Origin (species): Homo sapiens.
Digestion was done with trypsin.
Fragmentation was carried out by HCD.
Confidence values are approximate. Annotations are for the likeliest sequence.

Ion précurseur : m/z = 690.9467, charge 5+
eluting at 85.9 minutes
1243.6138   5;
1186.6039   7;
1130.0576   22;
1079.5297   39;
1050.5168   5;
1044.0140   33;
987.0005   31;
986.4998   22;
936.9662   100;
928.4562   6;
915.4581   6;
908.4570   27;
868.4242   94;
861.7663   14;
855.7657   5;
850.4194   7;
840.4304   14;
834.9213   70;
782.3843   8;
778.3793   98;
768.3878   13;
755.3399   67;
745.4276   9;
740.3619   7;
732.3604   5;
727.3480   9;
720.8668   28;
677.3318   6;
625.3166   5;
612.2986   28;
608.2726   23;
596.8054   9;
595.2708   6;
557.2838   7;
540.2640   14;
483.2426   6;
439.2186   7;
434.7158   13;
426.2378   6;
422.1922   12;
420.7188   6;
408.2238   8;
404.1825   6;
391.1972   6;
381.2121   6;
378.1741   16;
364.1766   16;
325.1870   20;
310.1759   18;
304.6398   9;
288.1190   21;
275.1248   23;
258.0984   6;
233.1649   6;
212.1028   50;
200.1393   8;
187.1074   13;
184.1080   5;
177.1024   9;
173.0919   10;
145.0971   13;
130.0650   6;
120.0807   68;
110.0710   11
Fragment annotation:
| m/z | ion |
|---|---|
| 310.1759 | y2 +YK |
| 439.2186 | y3 +E |
| 1050.5168 | y8 |
| 720.8668 | y11++ +SFR |
| 778.3793 | y12++ +D |
| 834.9213 | y13++ +I |
| 908.4570 | y14++ +F |
| 936.9662 | y15++ +G |
| 986.4998 | y16++ +V |
| 1044.0140 | y17++ +D |
| 1130.0576 | y19++ +TA |
| 1186.6039 | y20++ +L |
| 1243.6138 | y21++ +N |
| 861.7663 | y22+++ +P |
| 275.1248 | b2 +HH |
| 422.1922 | b3 +F |
| 608.2726 | b4 +W |
| 304.6398 | b4++ |
| 755.3399 | b5 +F |
| 378.1741 | b5++ |
| 868.4242 | b6 +L |
| 434.7158 | b6++ |
| 483.2426 | b7++ +P |
| 1079.5297 | b8 +N |
| 540.2640 | b8++ |
| 596.8054 | b9++ +L |
| 740.3619 | b12++ +TAD |
| 928.4562 | y15-NH3++ |
| 404.1825 | b3-H2O |
| 850.4194 | b6-H2O |
| 727.3480 | a5 |
| 840.4304 | a6 |
| 145.0971 | int TA-CO |
| 173.0919 | int TA |
| 184.1080 | int PN-CO |
| 212.1028 | int PN |
| 288.1190 | int TAD |
| 325.1870 | int LPN |
| 426.2378 | int PNLT |
| 612.2986 | int PNLTAD |
| 110.0710 | immonium H |
| 120.0807 | immonium F |
| 987.0005 | y16++ iso1 |
Top hit: HHFWFLPNLTADVGFIDSFRPLYTHEYK (almost certain, 99%)
Formula: C167H228N40O41
Calculated monoisotopic mass: 3449.6986 Da
Share of listed intensity explained: 87%
Bond coverage: 18 of 27
Protein match: Translocation protein SEC62 (SEC62, Q99442)
Residues: 260-287
Protein's organism: Homo sapiens
Precursor neutral mass: 3449.697 Da
Residues the ladder does not order: T10-A11, S18-R20, P21-H25, Y27-K28